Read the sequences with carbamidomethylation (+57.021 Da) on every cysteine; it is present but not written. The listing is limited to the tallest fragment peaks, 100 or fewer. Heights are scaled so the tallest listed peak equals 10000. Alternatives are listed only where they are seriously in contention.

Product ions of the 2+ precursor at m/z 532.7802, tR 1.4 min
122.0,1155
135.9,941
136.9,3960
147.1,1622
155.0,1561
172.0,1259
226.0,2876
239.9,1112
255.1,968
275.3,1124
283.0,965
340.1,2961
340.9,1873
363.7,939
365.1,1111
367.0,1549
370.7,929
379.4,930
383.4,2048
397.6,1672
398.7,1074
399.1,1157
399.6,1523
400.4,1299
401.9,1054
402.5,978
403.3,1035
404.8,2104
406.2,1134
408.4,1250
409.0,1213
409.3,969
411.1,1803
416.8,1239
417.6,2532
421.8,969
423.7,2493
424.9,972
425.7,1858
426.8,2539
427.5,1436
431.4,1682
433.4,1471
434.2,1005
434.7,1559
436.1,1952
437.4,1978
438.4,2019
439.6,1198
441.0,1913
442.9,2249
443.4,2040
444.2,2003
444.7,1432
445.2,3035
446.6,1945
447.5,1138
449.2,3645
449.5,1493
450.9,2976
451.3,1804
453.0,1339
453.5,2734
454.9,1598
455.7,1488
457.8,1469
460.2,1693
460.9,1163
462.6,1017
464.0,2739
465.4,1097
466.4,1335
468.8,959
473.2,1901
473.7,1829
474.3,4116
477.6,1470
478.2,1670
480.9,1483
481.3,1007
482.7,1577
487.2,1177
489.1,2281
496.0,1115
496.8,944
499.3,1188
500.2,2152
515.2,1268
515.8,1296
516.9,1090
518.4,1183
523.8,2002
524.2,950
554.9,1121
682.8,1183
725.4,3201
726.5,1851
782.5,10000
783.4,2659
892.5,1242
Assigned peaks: {"y1": 147.1, "y3": 275.3, "y5": 443.4, "y6": 500.2, "y8": 725.4, "y9": 782.5, "b2": 155.0, "b3": 283.0, "b4": 340.1, "b2-H2O": 136.9, "a3": 255.1, "precursor-H2O++": 523.8, "y8 M+1": 726.5, "y9 M+1": 783.4}
Rank 1: GPQGPQGPAGAK
Assignment confidence: high, 99%
Formula: C45H73N15O15; Theoretical neutral mass: 1063.5411 Da; Mass error: +4.5 ppm; Intensity explained: 22%; From protein: Collagen triple helix repeat (Nmar_0682, A9A489); Location: 383-394; Precursor neutral mass: 1063.546 Da

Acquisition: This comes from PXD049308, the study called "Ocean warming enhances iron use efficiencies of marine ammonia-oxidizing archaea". The origin of the sample is Nitrosopumilus maritimus SCM1. Experimental condition: strain: SCM1; material: whole cells; medium: trace metal clean medium with 1 mM ammonia. Digestion protease: trypsin. Source instrument: Orbitrap Fusion. Expect fragment mass errors of up to 0.5 m/z.